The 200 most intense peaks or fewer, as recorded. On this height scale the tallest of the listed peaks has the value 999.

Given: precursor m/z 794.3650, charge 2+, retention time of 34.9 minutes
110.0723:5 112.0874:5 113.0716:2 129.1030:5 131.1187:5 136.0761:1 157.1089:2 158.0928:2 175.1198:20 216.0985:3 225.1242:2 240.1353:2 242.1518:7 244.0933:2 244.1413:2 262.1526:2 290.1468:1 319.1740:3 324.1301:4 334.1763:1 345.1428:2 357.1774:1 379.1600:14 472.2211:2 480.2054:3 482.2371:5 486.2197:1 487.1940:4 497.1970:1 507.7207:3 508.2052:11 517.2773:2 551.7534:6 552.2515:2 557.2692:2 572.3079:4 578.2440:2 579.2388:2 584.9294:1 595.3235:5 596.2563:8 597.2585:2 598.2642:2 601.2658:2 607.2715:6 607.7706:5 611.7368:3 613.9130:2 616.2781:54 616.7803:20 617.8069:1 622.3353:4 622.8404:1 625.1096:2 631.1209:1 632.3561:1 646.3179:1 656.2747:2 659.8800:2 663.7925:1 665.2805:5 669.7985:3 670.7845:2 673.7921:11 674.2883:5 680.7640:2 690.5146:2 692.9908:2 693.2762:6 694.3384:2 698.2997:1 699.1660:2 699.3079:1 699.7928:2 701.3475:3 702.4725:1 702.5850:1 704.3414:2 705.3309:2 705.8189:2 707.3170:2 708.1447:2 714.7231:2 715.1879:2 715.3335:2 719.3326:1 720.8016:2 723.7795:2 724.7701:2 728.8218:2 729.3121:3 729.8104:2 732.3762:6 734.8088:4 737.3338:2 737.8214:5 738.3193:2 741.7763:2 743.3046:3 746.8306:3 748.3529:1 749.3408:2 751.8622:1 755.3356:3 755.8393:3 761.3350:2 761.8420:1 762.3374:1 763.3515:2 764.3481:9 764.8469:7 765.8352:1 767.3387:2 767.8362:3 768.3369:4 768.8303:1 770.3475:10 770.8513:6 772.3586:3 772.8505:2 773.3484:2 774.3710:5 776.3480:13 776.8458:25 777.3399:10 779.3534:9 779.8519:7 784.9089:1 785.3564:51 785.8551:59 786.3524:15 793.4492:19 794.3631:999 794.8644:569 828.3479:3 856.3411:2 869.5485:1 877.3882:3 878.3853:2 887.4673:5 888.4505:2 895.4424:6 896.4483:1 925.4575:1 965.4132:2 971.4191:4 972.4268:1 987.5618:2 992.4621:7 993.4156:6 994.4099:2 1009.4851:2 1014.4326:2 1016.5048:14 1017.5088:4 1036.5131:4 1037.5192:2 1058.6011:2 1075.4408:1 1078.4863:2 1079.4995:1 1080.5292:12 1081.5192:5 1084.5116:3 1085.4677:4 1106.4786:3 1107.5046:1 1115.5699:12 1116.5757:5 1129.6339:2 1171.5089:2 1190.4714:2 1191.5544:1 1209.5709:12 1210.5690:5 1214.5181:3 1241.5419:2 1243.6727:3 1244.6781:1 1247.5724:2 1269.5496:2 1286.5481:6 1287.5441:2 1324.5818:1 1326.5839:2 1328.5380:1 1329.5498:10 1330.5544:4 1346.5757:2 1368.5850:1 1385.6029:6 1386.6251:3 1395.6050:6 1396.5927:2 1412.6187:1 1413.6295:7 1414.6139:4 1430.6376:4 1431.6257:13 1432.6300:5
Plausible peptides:
* LQDEANYHLYGSR and a sodium ion in place of a proton (+21.982 Da), position not fixed by the fragments, probability 0.90
Precursor neutral mass: 1586.715 Da
Identified fragments:
- 794.3631: p^2
- 794.8644: p^2 isotope
- 785.8551: p-17^2
- 785.3564: p-18^2
- 175.1198: y(1)
- 786.3524: p-17^2 isotope
- 379.1600: b(3)
- 1209.5709: y(10)
- 1080.5292: y(9)
- 673.7921: y(11)^2
- 508.2052: b(4)
- 1329.5498: y(11)-17
- 1413.6295: b(12)
- 992.4621: y(8)-17
- 242.1518: b(2)
- 895.4424: y(7)
- 993.4156: b(8)
- 693.2762: b(6)
- 732.3762: y(6)
- 1395.6050: b(12)-18
- 737.8214: y(12)^2
- 110.0723: imm H
- 1210.5690: y(10) isotope
- 112.0874: imm R-17
- 595.3235: y(5)
- 665.2805: y(11)-17^2
- 674.2883: y(11)^2 isotope
- 482.2371: y(4)
- 1330.5544: y(11)-17 isotope
- 319.1740: y(3)
- 828.3479: a(7)
- 1106.4786: b(9)
- 480.2054: a(4)
- 729.3121: y(12)-17^2
- 965.4132: a(8)
- 225.1242: b(2)-17
- 157.1089: y(1)-18
- 1346.5757: y(11)
- 1269.5496: b(10)
- 729.8104: y(12)-17^2 isotope
- 856.3411: b(7)
- 1326.5839: b(11)
- 262.1526: y(2)
- 244.1413: y(2)-18
- 579.2388: b(5)
- 728.8218: y(12)-18^2
- 738.3193: y(12)^2 isotope
- 158.0928: y(1)-17
- 1009.4851: y(8)
- 707.3170: b(12)^2
- 1191.5544: y(10)-18
- 698.2997: b(12)-18^2
- 896.4483: y(7) isotope
- 663.7925: b(11)^2
- 136.0761: imm Y
- 334.1763: internal LYG

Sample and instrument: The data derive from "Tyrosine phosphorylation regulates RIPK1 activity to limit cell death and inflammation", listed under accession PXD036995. This sample is of Homo sapiens origin. Conditions of this sample: strain: HEK293T; material: cells; genotype: overexpression of Flag-tagged human RIPK1; treatment: anti-Flag pull-down of Flag-RIPK1; extract: anti-Flag immunoprecipitate, in-gel tryptic digest. The protein sample was treated with trypsin for digestion. Acquired on Orbitrap Fusion with HCD.